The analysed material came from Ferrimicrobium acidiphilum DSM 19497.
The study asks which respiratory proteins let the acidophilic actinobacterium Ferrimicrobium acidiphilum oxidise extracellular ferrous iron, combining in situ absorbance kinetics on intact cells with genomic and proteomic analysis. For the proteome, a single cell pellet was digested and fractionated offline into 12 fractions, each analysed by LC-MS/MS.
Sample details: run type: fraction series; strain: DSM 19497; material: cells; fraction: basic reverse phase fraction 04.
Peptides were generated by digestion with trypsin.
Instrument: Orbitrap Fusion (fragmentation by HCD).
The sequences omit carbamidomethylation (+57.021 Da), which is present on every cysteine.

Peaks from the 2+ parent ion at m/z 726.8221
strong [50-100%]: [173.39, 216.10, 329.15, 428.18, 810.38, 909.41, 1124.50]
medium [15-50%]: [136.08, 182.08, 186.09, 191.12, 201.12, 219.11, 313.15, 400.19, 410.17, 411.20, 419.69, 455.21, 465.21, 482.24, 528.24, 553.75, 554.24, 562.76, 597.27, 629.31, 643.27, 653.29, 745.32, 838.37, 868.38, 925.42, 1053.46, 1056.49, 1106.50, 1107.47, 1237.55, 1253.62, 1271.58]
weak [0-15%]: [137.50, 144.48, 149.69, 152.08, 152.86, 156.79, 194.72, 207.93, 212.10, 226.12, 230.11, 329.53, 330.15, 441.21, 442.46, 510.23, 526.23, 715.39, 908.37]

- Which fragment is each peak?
  182.08 = y1, 329.15 = y2, 400.19 = y3, 810.38 = y7, 1237.55 = y11, 216.10 = b2, 313.15 = b3, 528.24 = b5, 643.27 = b6, 868.38 = b8, 925.42 = b9, 1053.46 = b10, 1124.50 = b11, 1271.58 = b12, 410.17 = b4-NH3, 510.23 = b5-H2O, 908.37 = b9-NH3, 1106.50 = b11-H2O, 1107.47 = b11-NH3, 186.09 = internal QG, 191.12 = internal AF-CO, 212.10 = internal NP, 219.11 = internal AF, 226.12 = internal PQ, 411.20 = internal PQGQ, 428.18 = internal PNTD, 482.24 = internal PQGQA, 629.31 = internal PQGQAF, 653.29 = internal PNTDPQ, 136.08 = immonium Y

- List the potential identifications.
  TNPNTDPQGQAFY - secure, 99%

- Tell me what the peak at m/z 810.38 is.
  mz=810.38; ion=y7; description=the last 7 residues (PQGQAFY), charge 1+

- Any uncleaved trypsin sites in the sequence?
  Missed sites: 0.

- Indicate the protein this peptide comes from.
  Molybdate ABC transporter periplasmic substrate-binding protein (FEAC_29540, A0A0D8FQA8), residues 143 to 155.

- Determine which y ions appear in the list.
  y1, y2, y3, y7 and y11.